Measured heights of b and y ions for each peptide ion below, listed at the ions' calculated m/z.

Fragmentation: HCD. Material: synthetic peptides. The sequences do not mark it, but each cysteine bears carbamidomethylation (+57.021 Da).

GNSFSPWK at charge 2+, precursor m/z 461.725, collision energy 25
147.113   170 [y1];
172.072   509 [b2];
259.104   150 [b3];
333.192   110 [y2];
376.192   50 [y6(2+)];
430.245   440 [y3];
433.214   40 [y7(2+)];
493.204   20 [b5];
517.277   879 [y4];
664.345   430 [y5];
751.377   999 [y6]

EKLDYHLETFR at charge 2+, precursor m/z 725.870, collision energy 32
175.119   220 [y1];
258.145   160 [b2];
322.187   90 [y2];
371.229   320 [b3];
401.714   240 [y6(2+)];
423.235   340 [y3];
450.235   20 [b7(2+)];
483.246   240 [y7(2+)];
486.256   170 [b4];
540.759   200 [y8(2+)];
552.278   480 [y4];
597.301   450 [y9(2+)];
649.319   60 [b5];
661.349   300 [y10(2+)];
665.362   819 [y5];
786.378   100 [b6];
802.421   999 [y6];
899.462   50 [b7];
965.484   839 [y7];
1028.505   30 [b8];
1080.511   839 [y8];
1193.595   639 [y9];
1276.621   10 [b10]

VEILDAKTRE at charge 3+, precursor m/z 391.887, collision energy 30
229.118   440 [b2];
267.156   80 [y4(2+)];
302.674   529 [y5(2+)];
304.162   40 [y2];
342.202   110 [b3];
360.188   390 [y6(2+)];
405.209   420 [y3];
416.730   729 [y7(2+)];
473.272   380 [y8(2+)];
533.304   270 [y4];
537.793   250 [y9(2+)];
604.341   579 [y5];
719.368   999 [y6];
832.452   549 [y7]

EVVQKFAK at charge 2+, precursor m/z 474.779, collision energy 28
147.113   190 [y1];
218.150   60 [y2];
229.118   749 [b2];
328.187   60 [b3];
360.724   240 [y6(2+)];
365.218   120 [y3];
456.245   30 [b4];
493.313   160 [y4];
584.340   20 [b5];
621.372   320 [y5];
720.440   999 [y6];
731.409   40 [b6];
802.446   80 [b7]

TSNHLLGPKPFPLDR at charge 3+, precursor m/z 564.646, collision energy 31
175.119   190 [y1];
189.087   50 [b2];
250.645   40 [y4(2+)];
372.706   170 [y6(2+)];
403.230   20 [y3];
440.189   130 [b4];
474.767   30 [b9(2+)];
485.279   10 [y8(2+)];
500.283   659 [y4];
513.790   90 [y9(2+)];
523.293   40 [b10(2+)];
553.273   200 [b5];
570.332   140 [y10(2+)];
596.827   30 [b11(2+)];
626.874   180 [y11(2+)];
647.351   160 [y5];
666.357   150 [b6];
695.404   200 [y12(2+)];
723.378   280 [b7];
744.404   999 [y6];
752.425   190 [y13(2+)];
759.409   30 [b14(2+)];
795.941   50 [y14(2+)];
820.431   10 [b8];
872.499   30 [y7];
948.526   40 [b9];
969.552   40 [y8];
1026.573   70 [y9];
1139.657   50 [y10]

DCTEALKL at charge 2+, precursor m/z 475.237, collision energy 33
132.102   365 [y1];
260.197   999 [y2];
276.065   494 [b2];
287.184   11 [y5(2+)];
373.281   193 [y3];
377.113   64 [b3];
417.723   64 [y7(2+)];
444.318   322 [y4];
506.155   54 [b4];
573.361   301 [y5];
577.192   97 [b5];
674.408   526 [y6];
690.276   21 [b6];
834.439   11 [y7]

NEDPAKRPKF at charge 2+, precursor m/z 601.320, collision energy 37
166.086   10 [y1];
244.093   260 [b2];
294.181   20 [y2];
359.120   130 [b3];
373.737   20 [y6(2+)];
391.234   50 [y3];
422.264   480 [y7(2+)];
479.777   90 [y8(2+)];
518.780   20 [b9(2+)];
544.298   20 [y9(2+)];
547.335   110 [y4];
675.430   130 [y5];
746.467   190 [y6];
811.406   30 [b7];
843.520   999 [y7];
958.547   180 [y8];
1087.589   20 [y9]

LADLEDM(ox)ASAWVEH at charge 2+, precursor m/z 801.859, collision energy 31
156.077   450 [y1];
185.128   210 [b2];
285.119   240 [y2];
300.155   999 [b3];
384.188   290 [y3];
413.239   70 [b4];
473.708   10 [y8(2+)];
531.221   10 [y9(2+)];
542.282   50 [b5];
570.267   240 [y4];
595.743   10 [y10(2+)];
641.304   140 [y5];
652.285   40 [y11(2+)];
657.309   40 [b6];
728.336   270 [y6];
799.373   210 [y7];
804.344   30 [b7];
875.382   20 [b8];
946.409   130 [y8];
962.414   10 [b9];
1033.451   20 [b10];
1061.436   260 [y9];
1190.478   210 [y10];
1303.562   50 [y11];
1418.589   60 [y12];
1489.626   10 [y13]

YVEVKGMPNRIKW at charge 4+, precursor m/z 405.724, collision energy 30
205.097   749 [y1];
263.139   250 [b2];
271.829   25 [y6(3+)];
333.192   162 [y2];
377.215   150 [y9(3+)];
392.182   100 [b3];
407.240   999 [y6(2+)];
410.238   262 [y10(3+)];
446.276   25 [y3];
453.252   137 [y11(3+)];
472.760   87 [y7(2+)];
486.275   824 [y12(3+)];
501.271   400 [y8(2+)];
565.319   887 [y9(2+)];
602.377   37 [y4];
614.853   450 [y10(2+)];
644.348   37 [b11(2+)];
679.374   225 [y11(2+)];
716.420   100 [y5];
813.473   724 [y6];
944.513   50 [y7];
1001.535   287 [y8]

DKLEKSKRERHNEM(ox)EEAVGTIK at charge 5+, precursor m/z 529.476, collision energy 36
147.113   360 [y1];
181.126   10 [y3(2+)];
209.637   10 [y4(2+)];
244.129   140 [b2];
259.171   90 [y5(2+)];
260.197   230 [y2];
357.213   80 [b3];
361.245   80 [y3];
418.266   999 [y4];
469.932   20 [b11(3+)];
486.256   40 [b4];
497.250   10 [y9(2+)];
507.946   10 [b12(3+)];
517.334   400 [y5];
550.961   210 [b13(3+)];
588.372   340 [y6];
599.972   310 [b14(3+)];
614.351   10 [b5];
642.987   559 [b15(3+)];
648.330   50 [y16(3+)];
677.341   70 [y17(3+)];
686.001   529 [b16(3+)];
709.680   240 [b17(3+)];
717.414   20 [y7];
825.937   40 [b13(2+)];
907.944   30 [y15(2+)];
1028.497   40 [b16(2+)]